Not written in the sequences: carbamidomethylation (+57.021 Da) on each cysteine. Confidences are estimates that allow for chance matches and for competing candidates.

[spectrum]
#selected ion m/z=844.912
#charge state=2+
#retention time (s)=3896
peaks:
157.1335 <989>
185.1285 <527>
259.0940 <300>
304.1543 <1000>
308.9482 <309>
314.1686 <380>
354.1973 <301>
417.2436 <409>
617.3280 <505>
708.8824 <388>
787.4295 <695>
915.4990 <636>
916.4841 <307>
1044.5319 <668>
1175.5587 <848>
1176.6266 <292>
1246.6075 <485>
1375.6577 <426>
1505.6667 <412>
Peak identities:
a2	157.13
y9	1175.56
y6	787.43
y8	1044.53
y7	915.50
b2	185.13
y5	617.33
y10	1246.61
y11	1375.66
y3	417.24
b3	314.17
int(EE)	259.09
Best candidate: ALEEAMEQK(+42.01)AELER
Confidence in the match: confident
Mods: acetylation on K9
Elemental formula: C70H117N19O27S
Calculated mass: 1687.8087 Da
Bonds covered: 9 of 13
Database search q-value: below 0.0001
Protein: Myosin-9 (MYH9, P35579)
Position in protein: 1484-1497
Protein's organism: Homo sapiens
Observed mass: 1687.809 Da

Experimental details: The sample comes from Homo sapiens. Sample details: strain: SGBS; material: differentiating adipocytes (cells); treatment: adipogenic differentiation; extract: acetyl-lysine immunoaffinity enriched peptides. The digest was prepared with trypsin. Analysis was carried out on Q Exactive HF.